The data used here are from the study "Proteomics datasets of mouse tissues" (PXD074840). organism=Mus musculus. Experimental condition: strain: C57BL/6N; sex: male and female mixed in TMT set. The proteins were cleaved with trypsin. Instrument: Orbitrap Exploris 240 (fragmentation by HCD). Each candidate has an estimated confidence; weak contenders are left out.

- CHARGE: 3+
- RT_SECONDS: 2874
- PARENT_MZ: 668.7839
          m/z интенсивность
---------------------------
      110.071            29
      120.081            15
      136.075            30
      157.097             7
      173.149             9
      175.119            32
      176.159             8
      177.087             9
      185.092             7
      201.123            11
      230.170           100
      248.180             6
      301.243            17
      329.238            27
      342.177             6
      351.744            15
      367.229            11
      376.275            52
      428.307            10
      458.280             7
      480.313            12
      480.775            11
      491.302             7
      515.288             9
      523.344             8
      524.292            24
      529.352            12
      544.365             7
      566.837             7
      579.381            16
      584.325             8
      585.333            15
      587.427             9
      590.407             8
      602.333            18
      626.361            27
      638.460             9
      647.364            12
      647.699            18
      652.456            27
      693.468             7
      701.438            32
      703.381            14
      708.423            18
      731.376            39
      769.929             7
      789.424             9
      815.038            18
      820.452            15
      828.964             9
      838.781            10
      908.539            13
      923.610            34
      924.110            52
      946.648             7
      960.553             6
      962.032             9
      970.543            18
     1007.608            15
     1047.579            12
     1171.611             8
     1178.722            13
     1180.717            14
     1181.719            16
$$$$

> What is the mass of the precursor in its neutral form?
First m/z − 1.00728, then × 3: 2003.330 Da.

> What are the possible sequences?
[TMT6plex]-K[TMT6plex]FVIK[TMT6plex]PIDK[TMT6plex] - confident

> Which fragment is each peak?
Imm-F = 120.081, tag ion = 230.170, y1 = 376.275, y2 = 491.302, b1 = 587.427, b5(2+) = 652.456, y4 = 701.438, b8(2+) = 815.038, b4 = 946.648
Probably mixed in: [TMT6plex]-VVTVGQFK[TMT6plex], charge 2, m/z 668.42; its peaks: b2 = 428.307, y2 = 523.344, b3 = 529.352, y4 = 708.423, y6 = 908.539, y7 = 1007.608